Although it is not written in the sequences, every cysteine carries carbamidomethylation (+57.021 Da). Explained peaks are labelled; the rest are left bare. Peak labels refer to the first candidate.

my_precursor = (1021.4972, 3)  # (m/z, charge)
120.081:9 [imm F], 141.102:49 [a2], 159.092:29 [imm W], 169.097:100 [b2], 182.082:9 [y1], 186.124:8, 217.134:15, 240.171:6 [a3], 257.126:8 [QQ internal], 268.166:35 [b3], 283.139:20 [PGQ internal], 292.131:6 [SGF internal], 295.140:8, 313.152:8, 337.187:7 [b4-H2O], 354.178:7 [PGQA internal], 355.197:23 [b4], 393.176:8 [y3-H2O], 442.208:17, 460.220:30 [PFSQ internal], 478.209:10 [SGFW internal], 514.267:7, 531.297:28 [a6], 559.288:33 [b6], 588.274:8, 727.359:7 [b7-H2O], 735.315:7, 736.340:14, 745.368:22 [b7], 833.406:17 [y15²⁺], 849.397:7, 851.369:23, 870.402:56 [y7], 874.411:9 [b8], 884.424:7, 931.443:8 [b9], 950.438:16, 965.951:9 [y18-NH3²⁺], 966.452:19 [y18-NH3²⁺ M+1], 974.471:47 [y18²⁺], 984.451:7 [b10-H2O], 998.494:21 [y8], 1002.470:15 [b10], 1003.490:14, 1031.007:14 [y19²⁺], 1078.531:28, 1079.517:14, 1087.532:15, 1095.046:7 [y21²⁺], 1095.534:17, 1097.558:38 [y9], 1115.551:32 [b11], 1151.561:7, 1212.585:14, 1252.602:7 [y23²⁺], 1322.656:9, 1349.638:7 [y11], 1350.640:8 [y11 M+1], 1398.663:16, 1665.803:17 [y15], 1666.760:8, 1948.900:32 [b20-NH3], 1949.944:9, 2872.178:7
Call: PAVSGFWQ(deam)GALPGQAGTSHDVKPFSQQTY, very high, 99%
Formula: C139H200N36O43; Theoretical neutral mass: 3061.4570 Da; Precursor mass error: +4.2 ppm; Matched intensity: 73%; Observed mass: 3061.470 Da; Order taken from the database: P1-A2, G5-F6, P12-Q14, A15-S18, H19-D20, P23-T28

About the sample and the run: Species of origin: Homo sapiens. Precursor fragmentation: HCD.